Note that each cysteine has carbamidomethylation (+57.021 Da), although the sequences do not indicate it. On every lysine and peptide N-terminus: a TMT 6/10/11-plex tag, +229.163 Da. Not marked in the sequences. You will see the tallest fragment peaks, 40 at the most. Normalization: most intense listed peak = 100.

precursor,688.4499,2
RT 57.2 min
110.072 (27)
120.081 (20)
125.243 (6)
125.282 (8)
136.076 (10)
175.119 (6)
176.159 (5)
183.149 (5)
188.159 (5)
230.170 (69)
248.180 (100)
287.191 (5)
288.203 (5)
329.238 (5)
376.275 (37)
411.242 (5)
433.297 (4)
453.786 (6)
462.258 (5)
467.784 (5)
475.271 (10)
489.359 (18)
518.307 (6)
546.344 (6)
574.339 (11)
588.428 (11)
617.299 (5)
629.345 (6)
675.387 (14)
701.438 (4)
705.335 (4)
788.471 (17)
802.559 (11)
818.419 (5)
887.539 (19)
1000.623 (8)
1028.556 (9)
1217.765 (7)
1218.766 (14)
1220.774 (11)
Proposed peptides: {"GSTVTLVLK": "confident, 99%"}
Modifications: only the fixed ones
Calculated mass: 1374.8852 Da
Precursor error: +0.0 ppm
Share of listed intensity explained: 44%
Backbone bonds with an ion: 7 of 8
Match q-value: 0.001
Taxon: Gadus morhua
Order not shown by the fragments: S2-T3
Marked peaks: 230.17 is intact tag, 376.28 is y1, 887.54 is b7, 489.36 is y2, 788.47 is b6, 675.39 is b5, 574.34 is b4, 588.43 is y3, 802.56 is y5, 475.27 is b3, 1000.62 is b8, 546.34 is a4, 287.19 is b1

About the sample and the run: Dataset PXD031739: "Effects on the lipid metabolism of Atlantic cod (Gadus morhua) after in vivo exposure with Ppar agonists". Sample origin: Gadus morhua. Recorded for this sample: material: liver. Cleaved with trypsin. The fragmentation method was HCD, and the measurements were made on Q Exactive.